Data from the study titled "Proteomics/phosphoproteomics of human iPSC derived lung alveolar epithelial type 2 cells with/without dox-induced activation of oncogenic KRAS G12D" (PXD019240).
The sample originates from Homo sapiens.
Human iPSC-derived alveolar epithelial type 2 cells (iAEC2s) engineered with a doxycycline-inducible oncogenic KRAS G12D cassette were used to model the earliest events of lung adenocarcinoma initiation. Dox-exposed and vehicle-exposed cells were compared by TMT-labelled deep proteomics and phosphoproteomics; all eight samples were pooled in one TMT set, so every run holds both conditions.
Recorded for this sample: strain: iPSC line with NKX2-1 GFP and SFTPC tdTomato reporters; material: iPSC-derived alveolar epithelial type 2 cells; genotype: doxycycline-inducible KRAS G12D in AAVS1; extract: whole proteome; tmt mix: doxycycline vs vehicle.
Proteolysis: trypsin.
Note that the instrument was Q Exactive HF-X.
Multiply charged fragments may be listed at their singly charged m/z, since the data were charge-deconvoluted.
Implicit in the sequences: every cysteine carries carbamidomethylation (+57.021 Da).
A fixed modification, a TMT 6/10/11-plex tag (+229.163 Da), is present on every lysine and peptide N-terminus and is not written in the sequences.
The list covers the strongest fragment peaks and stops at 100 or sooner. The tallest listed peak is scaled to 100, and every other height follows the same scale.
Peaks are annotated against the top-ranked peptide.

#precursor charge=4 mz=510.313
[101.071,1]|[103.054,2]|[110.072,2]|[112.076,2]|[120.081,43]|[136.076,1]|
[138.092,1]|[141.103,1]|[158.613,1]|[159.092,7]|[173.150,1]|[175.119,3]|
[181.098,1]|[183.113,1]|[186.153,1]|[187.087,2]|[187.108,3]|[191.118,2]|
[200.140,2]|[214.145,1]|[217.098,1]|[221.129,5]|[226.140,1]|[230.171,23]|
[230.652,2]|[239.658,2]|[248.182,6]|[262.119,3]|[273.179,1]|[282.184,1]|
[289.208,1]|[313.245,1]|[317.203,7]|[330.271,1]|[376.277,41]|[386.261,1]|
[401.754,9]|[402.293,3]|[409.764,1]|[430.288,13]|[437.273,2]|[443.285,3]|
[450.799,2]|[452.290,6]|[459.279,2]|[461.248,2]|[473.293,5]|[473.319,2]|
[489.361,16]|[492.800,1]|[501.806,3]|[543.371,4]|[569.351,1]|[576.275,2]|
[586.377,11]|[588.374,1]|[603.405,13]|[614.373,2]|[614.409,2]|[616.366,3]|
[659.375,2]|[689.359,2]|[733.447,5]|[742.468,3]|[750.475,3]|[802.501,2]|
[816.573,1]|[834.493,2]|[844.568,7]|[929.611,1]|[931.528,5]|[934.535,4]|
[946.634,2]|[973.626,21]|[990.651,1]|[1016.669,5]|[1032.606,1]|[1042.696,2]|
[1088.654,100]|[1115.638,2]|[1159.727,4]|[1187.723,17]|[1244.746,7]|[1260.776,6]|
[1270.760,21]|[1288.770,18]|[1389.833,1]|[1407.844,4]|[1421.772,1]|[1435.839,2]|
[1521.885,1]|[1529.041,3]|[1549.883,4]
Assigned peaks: y1+ +K at 376.277, y2+ +L at 489.361, y3+ +N at 603.405, y4+ +F at 750.475, b1+ +S at 317.203, b2+ +L at 430.288, b3+ +W at 616.366, b4+ +K at 973.626, b5+ +D at 1088.654, b6+ +V at 1187.723, b7+ +T at 1288.770, b8+ +F at 1435.839, b9+ +N at 1549.883, y3-NH3+ at 586.377, y4-NH3+ at 733.447, y5-NH3+ at 834.493, b7-H2O+ at 1270.760, a1+ at 289.208, a2+ at 402.293, a3+ at 588.374, a6+ at 1159.727, a7+ at 1260.776, a8+ at 1407.844, a9+ at 1521.885, FN internal at 262.119, KD internal at 473.293, WKD internal at 659.375, imm F at 120.081, imm W at 159.092, cleaved tag at 230.171
Matches:
* SLWKDVTFNLK | very strong
PTMs: only the fixed ones | Chemical formula: C88[13C]12H159N18[15N]3O23 | Calculated monoisotopic mass: 2037.2231 Da | Bonds covered: 10 of 10 | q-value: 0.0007 | From protein: Oxysterol-binding protein-related protein 9 (OSBPL9, Q96SU4) | Protein positions: 667-677 | Organism: Homo sapiens | Precursor neutral mass: 2037.223 Da | Order not shown by the fragments: none